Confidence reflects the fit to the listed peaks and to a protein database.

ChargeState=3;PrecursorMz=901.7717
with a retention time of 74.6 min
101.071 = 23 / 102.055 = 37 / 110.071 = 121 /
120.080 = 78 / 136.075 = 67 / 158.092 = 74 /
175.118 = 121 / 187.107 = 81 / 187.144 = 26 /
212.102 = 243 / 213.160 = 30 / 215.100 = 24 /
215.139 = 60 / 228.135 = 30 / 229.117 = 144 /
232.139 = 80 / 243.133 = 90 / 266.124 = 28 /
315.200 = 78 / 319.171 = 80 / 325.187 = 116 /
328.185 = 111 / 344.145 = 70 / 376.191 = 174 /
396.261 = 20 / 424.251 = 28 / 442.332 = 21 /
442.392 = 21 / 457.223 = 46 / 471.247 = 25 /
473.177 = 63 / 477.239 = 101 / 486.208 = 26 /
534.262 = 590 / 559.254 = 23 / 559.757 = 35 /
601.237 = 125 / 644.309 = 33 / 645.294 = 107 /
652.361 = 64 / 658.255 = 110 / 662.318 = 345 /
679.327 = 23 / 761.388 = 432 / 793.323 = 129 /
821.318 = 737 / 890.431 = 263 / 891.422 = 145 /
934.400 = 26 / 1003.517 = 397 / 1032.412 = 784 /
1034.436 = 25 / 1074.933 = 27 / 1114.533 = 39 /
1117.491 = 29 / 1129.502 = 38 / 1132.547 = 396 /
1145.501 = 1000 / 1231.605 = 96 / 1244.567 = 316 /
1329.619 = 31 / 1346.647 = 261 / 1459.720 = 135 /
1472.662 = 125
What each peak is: 175.12 (y1); 232.14 (y2); 319.17 (y3); 376.19 (y4); 477.24 (y5); 534.26 (y6); 662.32 (y7); 761.39 (y8); 890.43 (y9); 1003.52 (y10); 1132.55 (y11); 1346.65 (y13); 1459.72 (y14); 473.18 (b4); 601.24 (b5); 658.26 (b6); 821.32 (b7); 1032.41 (b9); 1145.50 (b10); 1244.57 (b11); 679.33 (b12++); 1472.66 (b13); 158.09 (y1-NH3); 644.31 (y7-H2O); 645.29 (y7-NH3); 1114.53 (y11-H2O); 1329.62 (y13-NH3); 793.32 (a7); 187.11 (internal DV-CO); 212.10 (internal PN); 213.16 (internal LV); 215.10 (internal DV); 215.14 (internal EL-CO); 228.14 (internal NL); 229.12 (internal LD); 243.13 (internal EL); 266.12 (internal HQ); 325.19 (internal PNL); 328.19 (internal VLD); 344.15 (internal DVE); 424.25 (internal PNLV); 486.21 (internal GYHQ); 652.36 (internal PNLVLD); 101.07 (Q immonium); 102.06 (E immonium); 110.07 (H immonium); 136.08 (Y immonium)
Peptide call: DGYHQGYPNLVLDVELEVQGTGSGR, probability 99%
Chemical formula: C117H179N33O41
Precursor error: -0.1 ppm
Matched intensity: 92%
Bond coverage: 20 of 24
Precursor neutral mass: 2702.293 Da
Order taken from the database: D1-H4, P8-N9

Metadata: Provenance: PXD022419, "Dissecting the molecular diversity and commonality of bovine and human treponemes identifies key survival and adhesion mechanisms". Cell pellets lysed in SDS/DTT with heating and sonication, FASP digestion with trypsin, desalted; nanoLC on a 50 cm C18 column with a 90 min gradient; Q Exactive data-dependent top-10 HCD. Conditions of this sample: material: cell pellet. Protease: trypsin. Instrument used: Q Exactive.